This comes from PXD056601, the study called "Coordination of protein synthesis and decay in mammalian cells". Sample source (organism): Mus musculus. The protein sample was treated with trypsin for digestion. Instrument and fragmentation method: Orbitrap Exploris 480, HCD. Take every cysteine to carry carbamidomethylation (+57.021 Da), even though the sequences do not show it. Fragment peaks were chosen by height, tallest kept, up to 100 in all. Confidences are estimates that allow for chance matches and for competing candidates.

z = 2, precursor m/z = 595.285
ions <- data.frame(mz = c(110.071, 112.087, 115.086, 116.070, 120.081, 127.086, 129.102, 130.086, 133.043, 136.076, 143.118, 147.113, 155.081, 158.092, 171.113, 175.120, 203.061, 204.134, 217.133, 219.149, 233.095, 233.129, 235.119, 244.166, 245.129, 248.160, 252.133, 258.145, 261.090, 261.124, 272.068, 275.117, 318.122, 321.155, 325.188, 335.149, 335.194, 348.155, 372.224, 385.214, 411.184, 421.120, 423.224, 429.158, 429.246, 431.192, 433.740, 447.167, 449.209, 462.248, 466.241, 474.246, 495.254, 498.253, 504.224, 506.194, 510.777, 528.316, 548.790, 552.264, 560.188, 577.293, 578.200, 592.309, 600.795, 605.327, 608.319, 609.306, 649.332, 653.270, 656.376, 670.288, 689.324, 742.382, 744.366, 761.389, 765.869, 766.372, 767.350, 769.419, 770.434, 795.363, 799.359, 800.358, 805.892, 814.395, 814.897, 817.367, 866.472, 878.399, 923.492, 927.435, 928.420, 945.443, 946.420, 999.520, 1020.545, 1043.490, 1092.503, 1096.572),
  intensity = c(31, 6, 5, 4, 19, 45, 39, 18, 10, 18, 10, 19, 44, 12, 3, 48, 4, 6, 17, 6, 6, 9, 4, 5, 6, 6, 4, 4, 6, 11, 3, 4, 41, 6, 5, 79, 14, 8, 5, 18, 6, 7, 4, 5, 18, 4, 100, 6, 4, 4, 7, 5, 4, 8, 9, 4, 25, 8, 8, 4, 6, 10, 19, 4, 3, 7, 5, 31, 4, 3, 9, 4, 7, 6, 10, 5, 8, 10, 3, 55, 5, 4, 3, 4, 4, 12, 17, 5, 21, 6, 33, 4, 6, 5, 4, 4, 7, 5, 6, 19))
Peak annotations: [(147.113, "y1 +K"), (423.224, "y3 +FE"), (552.264, "y4 +E"), (689.324, "y5 +H"), (945.443, "y7 +QQ"), (1092.503, "y8 +F"), (245.129, "b2 +PF"), (767.350, "b6"), (129.102, "y1-H2O"), (130.086, "y1-NH3"), (258.145, "y2-H2O"), (800.358, "y6-NH3"), (927.435, "y7-H2O"), (928.420, "y7-NH3"), (217.133, "a2"), (110.071, "immonium H"), (120.081, "immonium F")]
Top candidate: PFQQHEFEK (confidence 0.85)
Modified residues: none | Calculated monoisotopic mass: 1188.5564 Da | Explained intensity: 16% | Backbone bonds with an ion: 6 of 8 | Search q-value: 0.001 | Specificity: one end was not made by the enzyme | Order taken from the database: F7-E8